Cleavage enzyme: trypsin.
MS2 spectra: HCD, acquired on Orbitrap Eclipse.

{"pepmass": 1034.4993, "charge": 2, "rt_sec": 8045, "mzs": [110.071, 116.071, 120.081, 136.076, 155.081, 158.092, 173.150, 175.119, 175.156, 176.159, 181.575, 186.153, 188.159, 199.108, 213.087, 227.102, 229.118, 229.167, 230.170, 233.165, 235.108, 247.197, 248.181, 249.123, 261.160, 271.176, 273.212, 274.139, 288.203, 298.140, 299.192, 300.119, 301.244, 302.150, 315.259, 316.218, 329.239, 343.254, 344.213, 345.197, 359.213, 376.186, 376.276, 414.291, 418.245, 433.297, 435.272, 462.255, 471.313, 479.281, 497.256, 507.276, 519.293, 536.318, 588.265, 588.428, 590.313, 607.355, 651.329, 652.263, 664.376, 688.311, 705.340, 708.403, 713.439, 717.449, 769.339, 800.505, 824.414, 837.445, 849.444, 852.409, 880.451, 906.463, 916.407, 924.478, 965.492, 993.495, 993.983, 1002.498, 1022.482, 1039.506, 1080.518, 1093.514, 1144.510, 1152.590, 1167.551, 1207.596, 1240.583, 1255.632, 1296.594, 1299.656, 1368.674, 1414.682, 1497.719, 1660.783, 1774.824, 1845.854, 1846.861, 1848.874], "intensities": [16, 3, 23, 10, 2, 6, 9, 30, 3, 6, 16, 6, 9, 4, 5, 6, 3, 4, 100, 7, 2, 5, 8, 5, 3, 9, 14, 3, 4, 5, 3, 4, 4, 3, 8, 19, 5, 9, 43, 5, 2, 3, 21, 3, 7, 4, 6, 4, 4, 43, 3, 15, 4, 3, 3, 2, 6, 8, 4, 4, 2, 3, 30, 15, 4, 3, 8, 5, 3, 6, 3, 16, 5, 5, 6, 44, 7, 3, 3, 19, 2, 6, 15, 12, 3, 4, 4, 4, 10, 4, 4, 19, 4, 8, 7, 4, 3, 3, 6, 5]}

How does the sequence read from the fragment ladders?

The precursor sits at m/z 1034.4993 with charge 2+, so the neutral mass is 2066.984 Da.

The y series goes from the C-terminus, and its starting value is water plus a proton (19.018):
y1 175.119: +156.101 = R
y2 288.203: +113.084 = L/I
y3 435.272: +147.069 = F
y4 536.318: +101.046 = T
y5 607.355: +71.037 = A
y6 708.403: +101.048 = T
y7 837.445: +129.042 = E
y8 924.478: +87.033 = S
y9 1039.506: +115.028 = D
y10 1152.590: +113.084 = L/I
y11 1299.656: +147.066 = F
y12 1414.682: +115.026 = D
Last y -> MH+ (whole peptide): 653.31 = an unassigned stretch

b series (read from the N-terminus; start 1.007, a proton):
b1 344.213: +343.206 = N with the terminal +229.16
b2 507.276: +163.063 = Y
b4 769.339: +262.063 = a gap, perhaps D + M(+15.99), or M + M
b5 916.407: +147.068 = F
b7 1144.510: +228.103 = a gap, perhaps D + L/I, or E + V, or M + P, or N + N

Between the cleavages of b 507.276 and y 1414.682, by the precursor mass: 147.04 = M(+15.99)

Spectrum assigned to [TMT6plex]-NYM[Oxidation]DFLDSETATFIR (calc. 2066.982 Da). These steps cannot tell L from I.

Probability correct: 0.99
Assigned peaks: immonium F 120.081, immonium Y 136.076, y1-NH3 158.092, y1 175.119, tag ion 230.170, y2-NH3 271.176, int. TAT 274.139, y2 288.203, a1 316.218, b1 344.213, int. DFL 376.186, y3-NH3 418.245, y3 435.272, a2 479.281, b2 507.276, y4-NH3 519.293, y4 536.318, b3-CH4SO 590.313, y5 607.355, b4-CH4SO 705.340, y6 708.403, b4 769.339, y7 837.445, b5-CH4SO 852.409, y8-H2O 906.463, b5 916.407, y8 924.478, b6-CH4SO 965.492, p-CH4SO 2+ 1002.498, y9-NH3 1022.482, y9 1039.506, b7-CH4SO 1080.518, b7 1144.510, y10 1152.590, b8-CH4SO 1167.551, b9-CH4SO 1296.594, y11 1299.656, y12 1414.682, y13-CH4SO 1497.719, y14-CH4SO 1660.783